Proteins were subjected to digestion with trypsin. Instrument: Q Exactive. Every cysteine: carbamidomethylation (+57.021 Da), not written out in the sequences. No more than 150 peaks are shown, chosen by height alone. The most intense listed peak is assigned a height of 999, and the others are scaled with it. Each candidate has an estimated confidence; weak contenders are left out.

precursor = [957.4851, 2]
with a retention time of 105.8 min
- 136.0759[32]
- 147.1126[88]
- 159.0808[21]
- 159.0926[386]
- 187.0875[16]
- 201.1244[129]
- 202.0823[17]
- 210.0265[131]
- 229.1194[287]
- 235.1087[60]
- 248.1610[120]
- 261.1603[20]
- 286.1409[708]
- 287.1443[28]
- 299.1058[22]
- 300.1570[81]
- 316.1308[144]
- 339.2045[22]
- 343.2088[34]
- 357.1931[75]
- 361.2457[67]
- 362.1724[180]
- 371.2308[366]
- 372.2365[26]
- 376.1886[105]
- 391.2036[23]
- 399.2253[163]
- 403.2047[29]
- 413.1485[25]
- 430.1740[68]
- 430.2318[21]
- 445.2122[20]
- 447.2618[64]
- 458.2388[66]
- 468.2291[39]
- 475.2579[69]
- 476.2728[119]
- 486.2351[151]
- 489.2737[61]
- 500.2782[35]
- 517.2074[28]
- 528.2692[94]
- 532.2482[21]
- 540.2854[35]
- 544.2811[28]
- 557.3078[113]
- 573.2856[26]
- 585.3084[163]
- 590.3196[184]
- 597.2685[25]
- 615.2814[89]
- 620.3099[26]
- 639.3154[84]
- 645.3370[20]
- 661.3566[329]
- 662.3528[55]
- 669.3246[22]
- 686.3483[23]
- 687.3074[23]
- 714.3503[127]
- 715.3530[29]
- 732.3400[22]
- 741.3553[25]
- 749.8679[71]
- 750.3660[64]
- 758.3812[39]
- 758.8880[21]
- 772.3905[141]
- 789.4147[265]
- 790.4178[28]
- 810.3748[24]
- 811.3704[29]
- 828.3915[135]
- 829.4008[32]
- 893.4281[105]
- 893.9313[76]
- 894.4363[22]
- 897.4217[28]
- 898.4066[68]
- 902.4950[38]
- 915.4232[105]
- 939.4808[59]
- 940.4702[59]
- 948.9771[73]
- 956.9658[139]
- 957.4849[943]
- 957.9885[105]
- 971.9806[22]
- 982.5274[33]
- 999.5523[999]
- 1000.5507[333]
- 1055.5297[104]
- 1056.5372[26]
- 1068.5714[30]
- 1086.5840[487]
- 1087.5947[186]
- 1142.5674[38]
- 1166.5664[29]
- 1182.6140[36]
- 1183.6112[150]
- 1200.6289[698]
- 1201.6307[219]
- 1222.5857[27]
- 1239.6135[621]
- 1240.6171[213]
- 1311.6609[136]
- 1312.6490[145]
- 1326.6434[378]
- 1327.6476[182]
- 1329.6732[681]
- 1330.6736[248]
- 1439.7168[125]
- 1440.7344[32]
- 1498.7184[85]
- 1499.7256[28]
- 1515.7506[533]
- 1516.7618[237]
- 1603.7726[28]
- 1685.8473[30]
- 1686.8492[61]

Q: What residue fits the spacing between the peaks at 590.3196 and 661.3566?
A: Taking the difference yields 71.0370, in agreement with alanine (A), residue mass 71.0371.

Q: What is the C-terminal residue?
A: Lysine [K].

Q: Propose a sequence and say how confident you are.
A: VEGLWENSPIQANDLTK [very high]

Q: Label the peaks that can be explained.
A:
- 147.1126: y1
- 159.0926: immonium W
- 201.1244: a2
- 202.0823: internal-NS
- 229.1194: b2
- 248.1610: y2
- 286.1409: b3
- 287.1443: b3+i
- 300.1570: internal-EGL
- 316.1308: internal-WE
- 339.2045: internal-PIQ
- 357.1931: internal-GLW
- 361.2457: y3
- 371.2308: a4
- 372.2365: a4+i
- 399.2253: b4
- 430.1740: internal-WEN
- 476.2728: y4
- 486.2351: internal-EGLW
- 500.2782: y9^2
- 517.2074: internal-WENS
- 557.3078: a5
- 573.2856: y5-NH3
- 585.3084: b5
- 590.3196: y5
- 639.3154: internal-PIQAND
- 661.3566: y6
- 714.3503: b6
- 715.3530: b6+i
- 749.8679: y13-NH3^2
- 750.3660: y13-NH3^2+i
- 758.3812: y13^2
- 758.8880: y13^2+i
- 772.3905: y7-NH3
- 789.4147: y7
- 790.4178: y7+i
- 810.3748: b7-H2O
- 811.3704: b7-NH3
- 828.3915: b7
- 829.4008: b7+i
- 897.4217: b8-H2O
- 898.4066: b8-NH3
- 902.4950: y8
- 915.4232: b8
- 948.9771: precursor-NH3^2
- 957.4849: precursor^2
- 957.9885: precursor^2+i
- 982.5274: y9-NH3
- 999.5523: y9
- 1000.5507: y9+i
- 1068.5714: y10-H2O
- 1086.5840: y10
- 1087.5947: y10+i
- 1182.6140: y11-H2O
- 1183.6112: y11-NH3
- 1200.6289: y11
- 1201.6307: y11+i
- 1311.6609: y12-H2O
- 1312.6490: y12-NH3
- 1329.6732: y12
- 1330.6736: y12+i
- 1498.7184: y13-NH3
- 1499.7256: y13-NH3+i
- 1515.7506: y13
- 1516.7618: y13+i
- 1685.8473: y15
- 1686.8492: y15+i

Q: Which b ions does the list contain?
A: b2, b3, b4, b5, b6, b7 and b8.

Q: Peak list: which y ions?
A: y1, y2, y3, y4, y5, y6, y7, y8, y9, y10, y11, y12, y13 and y15.